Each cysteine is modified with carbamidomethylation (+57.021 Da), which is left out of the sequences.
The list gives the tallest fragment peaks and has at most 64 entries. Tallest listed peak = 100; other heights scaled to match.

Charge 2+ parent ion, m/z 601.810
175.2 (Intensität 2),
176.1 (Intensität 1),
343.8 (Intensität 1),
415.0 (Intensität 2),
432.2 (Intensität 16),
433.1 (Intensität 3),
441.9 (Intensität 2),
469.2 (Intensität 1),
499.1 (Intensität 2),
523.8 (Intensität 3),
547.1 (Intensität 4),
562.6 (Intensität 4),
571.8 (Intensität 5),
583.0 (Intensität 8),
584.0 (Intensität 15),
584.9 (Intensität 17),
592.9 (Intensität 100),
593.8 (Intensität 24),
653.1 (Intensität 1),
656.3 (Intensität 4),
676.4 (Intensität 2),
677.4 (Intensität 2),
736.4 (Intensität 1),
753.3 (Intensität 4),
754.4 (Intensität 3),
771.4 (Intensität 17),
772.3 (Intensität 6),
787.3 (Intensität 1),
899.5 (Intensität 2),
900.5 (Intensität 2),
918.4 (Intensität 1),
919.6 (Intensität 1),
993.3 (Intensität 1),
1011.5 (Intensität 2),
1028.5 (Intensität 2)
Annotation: 432.2 y3 +KER, 547.1 y4 +D, 676.4 y5 +E, 656.3 b5, 771.4 b6 +D, 899.5 b7 +K, 1028.5 b8 +E, 753.3 b6-18, 592.9 precursor-18(2+), 433.1 y3+i, 772.3 b6+i
Putative IDs: {"QRLEEDKER": "99%"}
Formula: C48H83N17O19
Calculated mass: 1201.6051 Da
Share of listed intensity explained: 61%
Measured neutral mass: 1201.605 Da

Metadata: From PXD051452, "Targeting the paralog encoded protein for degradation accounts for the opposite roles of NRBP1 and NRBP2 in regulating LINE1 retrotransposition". Sample from Homo sapiens. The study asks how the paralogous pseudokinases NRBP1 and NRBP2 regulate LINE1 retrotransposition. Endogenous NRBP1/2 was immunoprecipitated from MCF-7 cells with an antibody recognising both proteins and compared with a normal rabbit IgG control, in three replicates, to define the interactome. Experimental condition: strain: MCF-7; material: cells; extract: immunoprecipitate, in-gel trypsin digest. The peptides result from digestion with trypsin. MS2 resolution: low (0.5 m/z tolerance).